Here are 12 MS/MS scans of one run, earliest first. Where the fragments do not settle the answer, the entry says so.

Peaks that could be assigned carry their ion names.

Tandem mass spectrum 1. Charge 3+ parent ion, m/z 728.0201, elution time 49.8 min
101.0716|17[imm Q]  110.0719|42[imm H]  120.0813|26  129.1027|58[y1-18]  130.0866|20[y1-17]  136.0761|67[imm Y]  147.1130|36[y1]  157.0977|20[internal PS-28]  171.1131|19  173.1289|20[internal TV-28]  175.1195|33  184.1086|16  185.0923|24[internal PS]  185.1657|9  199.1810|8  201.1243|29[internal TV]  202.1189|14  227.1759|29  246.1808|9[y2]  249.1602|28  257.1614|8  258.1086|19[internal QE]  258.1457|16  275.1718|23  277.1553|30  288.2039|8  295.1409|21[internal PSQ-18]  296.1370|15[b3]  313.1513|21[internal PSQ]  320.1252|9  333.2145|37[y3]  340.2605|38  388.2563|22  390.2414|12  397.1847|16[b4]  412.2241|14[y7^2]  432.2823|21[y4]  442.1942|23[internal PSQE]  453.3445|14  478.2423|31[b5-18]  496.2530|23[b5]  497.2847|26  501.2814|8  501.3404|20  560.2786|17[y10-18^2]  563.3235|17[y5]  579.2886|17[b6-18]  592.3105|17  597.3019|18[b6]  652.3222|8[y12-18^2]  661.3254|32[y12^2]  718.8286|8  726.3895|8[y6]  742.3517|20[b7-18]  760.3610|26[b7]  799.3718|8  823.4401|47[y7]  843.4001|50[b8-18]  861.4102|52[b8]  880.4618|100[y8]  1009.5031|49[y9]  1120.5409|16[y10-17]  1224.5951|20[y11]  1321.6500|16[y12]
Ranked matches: {"GTHTVTYTPSQEGPYMVSVK": 0.99}
Precursor error: -1.3 ppm
Residues the ladder does not order: G1-H3, S10-Q11

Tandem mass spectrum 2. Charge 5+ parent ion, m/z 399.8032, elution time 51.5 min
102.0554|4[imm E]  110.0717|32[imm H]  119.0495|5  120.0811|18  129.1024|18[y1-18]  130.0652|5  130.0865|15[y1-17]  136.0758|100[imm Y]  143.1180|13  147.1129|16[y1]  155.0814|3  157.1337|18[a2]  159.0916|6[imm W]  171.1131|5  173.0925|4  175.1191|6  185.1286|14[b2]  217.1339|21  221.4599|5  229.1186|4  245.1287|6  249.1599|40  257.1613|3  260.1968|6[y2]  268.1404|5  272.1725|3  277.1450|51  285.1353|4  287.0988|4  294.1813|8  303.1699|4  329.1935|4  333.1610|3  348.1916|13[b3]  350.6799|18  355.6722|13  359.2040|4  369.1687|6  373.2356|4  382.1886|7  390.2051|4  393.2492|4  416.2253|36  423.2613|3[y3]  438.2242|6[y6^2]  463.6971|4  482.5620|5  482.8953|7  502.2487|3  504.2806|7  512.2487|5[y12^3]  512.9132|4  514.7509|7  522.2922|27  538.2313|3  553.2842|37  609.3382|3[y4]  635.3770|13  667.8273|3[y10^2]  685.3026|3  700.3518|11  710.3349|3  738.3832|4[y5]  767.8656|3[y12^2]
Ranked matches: {"ALYLAENHAHHEWYLK": 0.99}
Precursor error: -0.1 ppm
Residues the ladder does not order: A1-L2, A5-E6, N7-H10

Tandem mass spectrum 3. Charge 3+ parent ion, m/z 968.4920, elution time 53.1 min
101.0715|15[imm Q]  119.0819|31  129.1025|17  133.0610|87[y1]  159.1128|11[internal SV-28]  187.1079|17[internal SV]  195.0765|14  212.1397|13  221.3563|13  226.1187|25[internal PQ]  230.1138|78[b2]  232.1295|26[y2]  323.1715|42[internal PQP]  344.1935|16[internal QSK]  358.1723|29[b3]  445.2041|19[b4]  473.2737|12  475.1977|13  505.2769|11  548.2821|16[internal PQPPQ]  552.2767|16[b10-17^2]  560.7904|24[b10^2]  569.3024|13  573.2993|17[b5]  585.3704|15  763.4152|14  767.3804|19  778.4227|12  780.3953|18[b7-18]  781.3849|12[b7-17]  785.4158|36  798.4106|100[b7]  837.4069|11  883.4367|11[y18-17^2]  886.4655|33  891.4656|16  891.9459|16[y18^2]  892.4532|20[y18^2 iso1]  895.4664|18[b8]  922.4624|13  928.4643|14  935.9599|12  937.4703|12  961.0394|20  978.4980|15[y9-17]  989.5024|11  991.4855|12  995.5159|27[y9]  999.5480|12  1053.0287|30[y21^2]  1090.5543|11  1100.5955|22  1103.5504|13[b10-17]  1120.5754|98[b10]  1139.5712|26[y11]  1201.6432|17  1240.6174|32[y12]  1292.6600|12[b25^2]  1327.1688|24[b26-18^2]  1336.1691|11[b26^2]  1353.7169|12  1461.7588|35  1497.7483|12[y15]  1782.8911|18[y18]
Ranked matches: {"TQQSKPQPPQPSTGSLTGSPHLSELSVN selected as M+1": 0.90}
Residues the ladder does not order: T1-Q2, P6-Q7, P9-Q10, P11-T13, G14-L16, G18-S19, P20-L25
Looks chimeric with: MAGTNPYTTITPQEINGK (2+), giving b5 475.1977, y7 785.4158, y8 886.4655, y9 999.5480, y10 1100.5955, y11 1201.6432, y13 1461.7588

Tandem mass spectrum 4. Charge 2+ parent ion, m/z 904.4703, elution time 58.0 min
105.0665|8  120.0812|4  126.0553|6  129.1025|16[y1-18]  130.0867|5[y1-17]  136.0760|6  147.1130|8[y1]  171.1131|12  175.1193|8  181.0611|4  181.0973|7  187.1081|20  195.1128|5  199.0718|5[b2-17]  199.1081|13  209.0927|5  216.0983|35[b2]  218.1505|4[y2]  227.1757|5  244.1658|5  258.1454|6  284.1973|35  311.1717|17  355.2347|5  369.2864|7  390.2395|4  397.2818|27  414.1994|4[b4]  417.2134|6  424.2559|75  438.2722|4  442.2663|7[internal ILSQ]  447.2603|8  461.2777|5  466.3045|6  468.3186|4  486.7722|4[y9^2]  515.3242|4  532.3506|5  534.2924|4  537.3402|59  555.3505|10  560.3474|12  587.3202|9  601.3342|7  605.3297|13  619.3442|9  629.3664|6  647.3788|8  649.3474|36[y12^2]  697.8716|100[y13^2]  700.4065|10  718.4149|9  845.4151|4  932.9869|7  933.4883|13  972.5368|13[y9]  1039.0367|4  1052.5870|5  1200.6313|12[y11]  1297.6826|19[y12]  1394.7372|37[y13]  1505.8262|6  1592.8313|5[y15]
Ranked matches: {"SQPTPPPMPILSQSEAK": 0.90}
Precursor error: +4.1 ppm
Residues the ladder does not order: S1-Q2, P3-T4, P7-M8, P9-E15

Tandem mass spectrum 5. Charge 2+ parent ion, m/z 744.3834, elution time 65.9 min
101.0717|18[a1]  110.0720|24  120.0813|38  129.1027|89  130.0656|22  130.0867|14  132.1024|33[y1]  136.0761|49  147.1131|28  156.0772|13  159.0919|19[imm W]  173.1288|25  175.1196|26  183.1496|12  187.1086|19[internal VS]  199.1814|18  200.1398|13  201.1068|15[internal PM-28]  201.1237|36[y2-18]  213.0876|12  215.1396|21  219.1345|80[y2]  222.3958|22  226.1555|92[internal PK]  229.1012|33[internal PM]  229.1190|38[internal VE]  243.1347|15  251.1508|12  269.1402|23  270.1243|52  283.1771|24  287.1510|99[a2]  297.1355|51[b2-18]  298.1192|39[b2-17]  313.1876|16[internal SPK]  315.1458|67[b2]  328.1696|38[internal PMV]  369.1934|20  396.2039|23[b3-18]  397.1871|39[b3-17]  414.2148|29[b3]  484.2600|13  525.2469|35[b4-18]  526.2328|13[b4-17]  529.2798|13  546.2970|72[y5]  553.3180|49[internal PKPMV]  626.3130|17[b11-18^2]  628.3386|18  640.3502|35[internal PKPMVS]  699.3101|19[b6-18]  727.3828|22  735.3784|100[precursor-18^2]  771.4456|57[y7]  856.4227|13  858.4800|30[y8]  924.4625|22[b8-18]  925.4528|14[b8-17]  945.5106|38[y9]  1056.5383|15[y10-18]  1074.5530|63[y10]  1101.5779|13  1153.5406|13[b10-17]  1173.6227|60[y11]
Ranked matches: {"QWVESSPKPMVSL": 0.99}
Precursor error: +2.2 ppm
Residues the ladder does not order: Q1-W2, P7-K8, P9-V11

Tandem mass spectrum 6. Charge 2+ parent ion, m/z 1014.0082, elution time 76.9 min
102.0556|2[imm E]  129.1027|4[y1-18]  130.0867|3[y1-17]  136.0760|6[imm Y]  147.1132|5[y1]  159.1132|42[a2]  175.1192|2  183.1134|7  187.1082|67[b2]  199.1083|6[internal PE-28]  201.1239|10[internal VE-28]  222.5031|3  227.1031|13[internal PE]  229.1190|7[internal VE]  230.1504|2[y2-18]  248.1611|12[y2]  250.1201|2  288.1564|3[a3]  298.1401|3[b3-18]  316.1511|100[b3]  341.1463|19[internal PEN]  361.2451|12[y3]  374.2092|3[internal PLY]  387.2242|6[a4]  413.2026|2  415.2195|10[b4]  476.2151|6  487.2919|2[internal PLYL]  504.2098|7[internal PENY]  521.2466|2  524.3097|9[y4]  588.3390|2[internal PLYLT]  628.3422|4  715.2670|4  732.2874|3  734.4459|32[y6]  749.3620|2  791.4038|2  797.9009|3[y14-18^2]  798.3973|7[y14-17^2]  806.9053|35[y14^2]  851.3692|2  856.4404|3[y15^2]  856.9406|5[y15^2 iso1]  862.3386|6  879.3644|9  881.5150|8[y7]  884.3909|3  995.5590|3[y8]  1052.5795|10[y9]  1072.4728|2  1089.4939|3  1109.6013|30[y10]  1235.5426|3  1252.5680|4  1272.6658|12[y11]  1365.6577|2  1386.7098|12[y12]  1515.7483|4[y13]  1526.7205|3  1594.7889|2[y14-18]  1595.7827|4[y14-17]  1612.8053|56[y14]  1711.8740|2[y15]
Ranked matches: {"SVEVPENYGGNFPLYLTK": 0.99}
Precursor error: -1.4 ppm
Residues the ladder does not order: S1-V2, P13-L14

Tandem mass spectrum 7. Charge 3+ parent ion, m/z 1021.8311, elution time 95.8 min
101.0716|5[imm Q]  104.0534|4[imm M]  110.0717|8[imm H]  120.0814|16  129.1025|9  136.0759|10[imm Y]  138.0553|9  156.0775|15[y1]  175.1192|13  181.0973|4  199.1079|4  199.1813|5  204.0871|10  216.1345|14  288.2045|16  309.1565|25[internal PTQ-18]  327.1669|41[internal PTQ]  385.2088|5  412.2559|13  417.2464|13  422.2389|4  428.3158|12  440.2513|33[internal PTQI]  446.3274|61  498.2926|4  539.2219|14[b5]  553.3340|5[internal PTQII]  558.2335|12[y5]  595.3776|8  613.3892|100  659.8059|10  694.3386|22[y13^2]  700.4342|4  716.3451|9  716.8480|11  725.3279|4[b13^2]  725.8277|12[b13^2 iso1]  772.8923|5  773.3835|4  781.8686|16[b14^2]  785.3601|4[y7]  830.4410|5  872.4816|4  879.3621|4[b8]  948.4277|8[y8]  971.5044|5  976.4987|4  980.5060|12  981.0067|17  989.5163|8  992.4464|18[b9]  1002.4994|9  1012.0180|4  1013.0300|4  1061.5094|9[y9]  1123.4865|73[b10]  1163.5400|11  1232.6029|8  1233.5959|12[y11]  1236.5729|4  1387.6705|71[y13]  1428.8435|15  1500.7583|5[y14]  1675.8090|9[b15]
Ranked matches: {"GQSHEPENLMPTQIIPGTALYNIGDMVH selected as M+1": 0.90}
Residues the ladder does not order: G1-E5, P6-N8, P11-Q13, P16-G17, T18-A19, N22-I23, G24-V27

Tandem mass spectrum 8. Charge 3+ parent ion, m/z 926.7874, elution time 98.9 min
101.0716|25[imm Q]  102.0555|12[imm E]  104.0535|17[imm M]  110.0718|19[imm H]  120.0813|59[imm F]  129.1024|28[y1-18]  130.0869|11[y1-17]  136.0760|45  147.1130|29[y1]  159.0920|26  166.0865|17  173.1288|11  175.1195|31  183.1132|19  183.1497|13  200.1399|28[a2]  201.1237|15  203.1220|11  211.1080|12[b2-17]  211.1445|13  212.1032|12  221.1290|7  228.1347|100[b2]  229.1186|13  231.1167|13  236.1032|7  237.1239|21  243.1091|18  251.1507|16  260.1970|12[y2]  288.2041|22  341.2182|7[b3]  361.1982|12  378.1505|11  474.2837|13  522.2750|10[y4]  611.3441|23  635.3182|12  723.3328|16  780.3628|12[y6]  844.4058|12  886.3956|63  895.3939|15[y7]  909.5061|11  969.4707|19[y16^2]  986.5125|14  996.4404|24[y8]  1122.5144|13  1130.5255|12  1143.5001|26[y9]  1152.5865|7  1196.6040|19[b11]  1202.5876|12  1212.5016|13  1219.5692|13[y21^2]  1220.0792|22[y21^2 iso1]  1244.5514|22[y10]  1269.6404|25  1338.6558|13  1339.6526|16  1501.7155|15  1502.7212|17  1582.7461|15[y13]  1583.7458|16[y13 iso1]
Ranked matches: {"LNITNN[+0.9840]GIHFAPLQTFTDEEMMIK": 0.80, "LNITN[+0.9840]NGIHFAPLQTFTDEEMMIK": 0.15}
Same sequence; the site is what is uncertain.
Looks chimeric with: LHLDEDYPC[+57.0215]SLVGNWNTWYGEQDQAVHLWR (4+), giving y1 175.1195, b2 251.1507, y2 361.1982, y3 474.2837, y4 611.3441, b6 723.3328, b7 886.3956, y7 909.5061, y9 1152.5865, y11 1338.6558, y12 1501.7155

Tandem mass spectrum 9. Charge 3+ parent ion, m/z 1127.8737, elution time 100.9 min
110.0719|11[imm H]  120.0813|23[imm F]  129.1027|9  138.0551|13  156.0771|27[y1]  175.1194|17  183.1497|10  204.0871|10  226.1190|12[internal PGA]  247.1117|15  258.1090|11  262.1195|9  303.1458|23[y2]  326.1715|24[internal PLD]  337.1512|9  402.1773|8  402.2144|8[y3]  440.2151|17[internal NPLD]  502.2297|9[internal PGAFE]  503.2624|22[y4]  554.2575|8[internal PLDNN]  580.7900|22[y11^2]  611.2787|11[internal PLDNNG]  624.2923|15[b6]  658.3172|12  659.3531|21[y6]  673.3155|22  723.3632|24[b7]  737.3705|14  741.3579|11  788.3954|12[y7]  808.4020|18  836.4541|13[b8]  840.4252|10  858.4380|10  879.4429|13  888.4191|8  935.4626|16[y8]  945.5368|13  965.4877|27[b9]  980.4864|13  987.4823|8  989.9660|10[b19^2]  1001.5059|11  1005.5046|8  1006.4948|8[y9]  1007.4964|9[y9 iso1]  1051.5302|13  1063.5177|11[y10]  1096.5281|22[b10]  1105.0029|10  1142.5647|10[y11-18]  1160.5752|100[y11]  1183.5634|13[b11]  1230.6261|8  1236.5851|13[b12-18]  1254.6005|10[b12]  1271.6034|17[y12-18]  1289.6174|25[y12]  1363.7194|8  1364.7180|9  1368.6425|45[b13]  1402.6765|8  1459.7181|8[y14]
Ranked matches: {"GMNALHVLEMSANPLDNNGIEPGAFEGVTVFH selected as M+1": 0.90}
Residues the ladder does not order: G1-H6, P14-N18, G27-V28

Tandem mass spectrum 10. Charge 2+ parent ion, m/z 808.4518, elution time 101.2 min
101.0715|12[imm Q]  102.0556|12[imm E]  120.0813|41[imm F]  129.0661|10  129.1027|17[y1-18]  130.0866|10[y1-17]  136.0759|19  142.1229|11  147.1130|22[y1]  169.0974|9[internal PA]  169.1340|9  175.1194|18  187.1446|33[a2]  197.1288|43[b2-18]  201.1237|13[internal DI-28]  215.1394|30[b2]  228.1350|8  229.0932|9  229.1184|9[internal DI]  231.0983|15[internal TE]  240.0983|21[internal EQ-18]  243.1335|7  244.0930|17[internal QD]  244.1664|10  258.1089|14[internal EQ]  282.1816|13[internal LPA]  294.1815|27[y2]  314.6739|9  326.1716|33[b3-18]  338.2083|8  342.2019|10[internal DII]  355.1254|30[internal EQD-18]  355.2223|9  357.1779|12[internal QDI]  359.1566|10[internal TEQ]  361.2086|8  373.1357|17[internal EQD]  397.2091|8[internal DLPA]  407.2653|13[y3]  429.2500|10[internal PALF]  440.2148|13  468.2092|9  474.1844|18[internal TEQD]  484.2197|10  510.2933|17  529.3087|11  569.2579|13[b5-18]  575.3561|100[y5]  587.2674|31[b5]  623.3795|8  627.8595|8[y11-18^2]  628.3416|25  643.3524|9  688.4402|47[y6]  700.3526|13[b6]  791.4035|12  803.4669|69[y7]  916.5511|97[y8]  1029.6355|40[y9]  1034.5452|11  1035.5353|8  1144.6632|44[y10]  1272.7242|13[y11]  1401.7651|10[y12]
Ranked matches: {"LTEQDIIDLPALFK": 0.99}
Precursor error: +1.3 ppm
Residues the ladder does not order: L1-T2, P10-A11

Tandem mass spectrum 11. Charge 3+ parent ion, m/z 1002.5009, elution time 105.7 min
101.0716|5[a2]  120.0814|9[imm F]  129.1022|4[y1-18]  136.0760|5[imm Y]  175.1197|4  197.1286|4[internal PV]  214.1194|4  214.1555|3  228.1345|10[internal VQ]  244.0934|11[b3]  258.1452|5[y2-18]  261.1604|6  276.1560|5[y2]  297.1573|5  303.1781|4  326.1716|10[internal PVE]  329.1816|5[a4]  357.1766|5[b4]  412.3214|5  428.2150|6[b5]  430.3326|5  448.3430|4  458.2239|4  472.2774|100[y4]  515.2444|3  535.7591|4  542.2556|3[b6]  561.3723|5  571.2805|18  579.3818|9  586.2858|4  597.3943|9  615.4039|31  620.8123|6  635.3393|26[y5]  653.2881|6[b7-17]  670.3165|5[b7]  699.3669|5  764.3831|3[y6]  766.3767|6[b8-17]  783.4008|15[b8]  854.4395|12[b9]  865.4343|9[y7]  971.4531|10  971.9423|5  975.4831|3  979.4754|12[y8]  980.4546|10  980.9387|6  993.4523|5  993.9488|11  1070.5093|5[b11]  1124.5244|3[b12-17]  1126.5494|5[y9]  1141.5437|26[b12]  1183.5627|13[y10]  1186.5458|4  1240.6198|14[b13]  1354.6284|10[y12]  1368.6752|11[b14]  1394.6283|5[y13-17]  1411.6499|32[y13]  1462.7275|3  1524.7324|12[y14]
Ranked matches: {"AGDIANQLATDAVQILGGNGFNTEYPVEK": 0.99}
Precursor error: +1.0 ppm
Residues the ladder does not order: A1-D3, T10-D11, G18-N19, P26-V27, E28-K29

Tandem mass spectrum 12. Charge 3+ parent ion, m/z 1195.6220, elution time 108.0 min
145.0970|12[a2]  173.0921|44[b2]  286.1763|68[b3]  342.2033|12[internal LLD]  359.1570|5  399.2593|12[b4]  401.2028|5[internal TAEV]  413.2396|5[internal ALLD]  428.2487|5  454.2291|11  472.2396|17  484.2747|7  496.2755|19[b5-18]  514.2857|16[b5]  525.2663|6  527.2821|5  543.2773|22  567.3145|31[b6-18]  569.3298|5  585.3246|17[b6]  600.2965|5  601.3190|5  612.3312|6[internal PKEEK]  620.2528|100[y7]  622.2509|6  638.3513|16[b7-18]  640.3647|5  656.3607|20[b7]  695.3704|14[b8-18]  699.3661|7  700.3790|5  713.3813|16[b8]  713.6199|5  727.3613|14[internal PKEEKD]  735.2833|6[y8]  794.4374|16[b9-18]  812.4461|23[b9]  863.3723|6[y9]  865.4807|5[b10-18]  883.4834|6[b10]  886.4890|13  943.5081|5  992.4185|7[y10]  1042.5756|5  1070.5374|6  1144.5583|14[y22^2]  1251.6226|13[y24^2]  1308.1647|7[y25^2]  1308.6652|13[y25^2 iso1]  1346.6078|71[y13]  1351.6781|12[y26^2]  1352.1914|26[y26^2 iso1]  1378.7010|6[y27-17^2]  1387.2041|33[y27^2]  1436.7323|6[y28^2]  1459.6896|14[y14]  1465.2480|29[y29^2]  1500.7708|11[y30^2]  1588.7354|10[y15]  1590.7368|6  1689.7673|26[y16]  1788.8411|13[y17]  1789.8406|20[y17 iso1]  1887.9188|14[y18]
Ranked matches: {"TALLDAAGVASLLTTAEVVVTEIPKEEKDPGMGAMG": 0.99}
Precursor error: +2.1 ppm
Residues the ladder does not order: T1-A2, L13-T14, T15-V18, P24-E26, P30-G36

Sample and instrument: Sample origin: Homo sapiens. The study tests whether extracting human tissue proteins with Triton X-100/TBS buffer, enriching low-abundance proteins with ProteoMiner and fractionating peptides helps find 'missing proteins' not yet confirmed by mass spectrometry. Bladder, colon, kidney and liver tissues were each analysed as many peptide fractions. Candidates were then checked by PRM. Recorded for this sample: material: kidney tissue; method: LC-MS/MS, Q Exactive HF. Ion dissociation was performed by HCD.